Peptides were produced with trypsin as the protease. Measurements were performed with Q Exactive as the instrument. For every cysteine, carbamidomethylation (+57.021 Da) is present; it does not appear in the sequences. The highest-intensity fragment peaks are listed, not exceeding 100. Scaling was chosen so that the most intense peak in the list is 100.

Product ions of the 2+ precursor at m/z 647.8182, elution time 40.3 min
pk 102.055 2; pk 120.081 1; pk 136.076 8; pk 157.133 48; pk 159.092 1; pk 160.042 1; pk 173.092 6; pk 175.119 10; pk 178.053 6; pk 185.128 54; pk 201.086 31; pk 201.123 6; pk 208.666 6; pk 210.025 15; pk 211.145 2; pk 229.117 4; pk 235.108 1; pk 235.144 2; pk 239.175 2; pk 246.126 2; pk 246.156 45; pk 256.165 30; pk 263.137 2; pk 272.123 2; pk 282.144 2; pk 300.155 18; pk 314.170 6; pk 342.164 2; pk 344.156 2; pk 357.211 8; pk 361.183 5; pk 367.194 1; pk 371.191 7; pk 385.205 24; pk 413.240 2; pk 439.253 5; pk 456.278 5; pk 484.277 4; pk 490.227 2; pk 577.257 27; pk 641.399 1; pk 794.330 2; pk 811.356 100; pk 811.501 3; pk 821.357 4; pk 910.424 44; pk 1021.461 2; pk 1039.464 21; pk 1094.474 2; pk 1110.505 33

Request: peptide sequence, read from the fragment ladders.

Precursor: m/z 647.8182; charge: 2+; neutral mass: 1293.622 Da.

y series, read from the C-terminus, beginning at water plus a proton (19.018):
y1 175.119: +156.101 = R
y2 246.156: +71.037 = A
y3 361.183: +115.027 = D
y4 490.227: +129.044 = E
y5 577.257: +87.030 = S
y7 811.356: +234.099 = possibly A + Y, or F + S, or H + P (order not shown)
y8 910.424: +99.068 = V
y9 1039.464: +129.040 = E
y10 1110.505: +71.041 = A
End of the y ladder to MH+: 184.12 = possibly A + L/I (order not shown)

b ladder from the N-terminus, baseline proton = 1.007:
b2 185.128: +184.121 = possibly A + L/I (order not shown)
b3 256.165: +71.037 = A
b4 385.205: +129.040 = E
b5 484.277: +99.072 = V

What the steps support is <184.121>AEV<234.099>SEDAR; they leave the rest open.

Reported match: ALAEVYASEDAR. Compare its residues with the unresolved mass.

AL weighs 184.121, for the gap of 184.121.
YA weighs 234.100, for the gap of 234.099.
Its calculated mass is 1293.620 Da, and the precursor gives 1293.622.

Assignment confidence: 0.99
Annotation: 102.055 -> imm. E, 136.076 -> imm. Y, 157.133 -> a2, 173.092 -> int. AE-28, 175.119 -> y1, 185.128 -> b2, 201.086 -> int. AE, 201.123 -> int. EV-28, 229.117 -> int. EV, 235.108 -> int. YA, 235.144 -> int. VY-28, 246.156 -> y2, 256.165 -> b3, 263.137 -> int. VY, 282.144 -> int. AEV-18, 300.155 -> int. AEV, 314.170 -> int. LAE, 344.156 -> y3-17, 357.211 -> a4, 361.183 -> y3, 367.194 -> b4-18, 385.205 -> b4, 413.240 -> int. LAEV, 456.278 -> a5, 484.277 -> b5, 490.227 -> y4, 577.257 -> y5, 794.330 -> y7-17, 811.356 -> y7, 910.424 -> y8, 1021.461 -> y9-18, 1039.464 -> y9, 1110.505 -> y10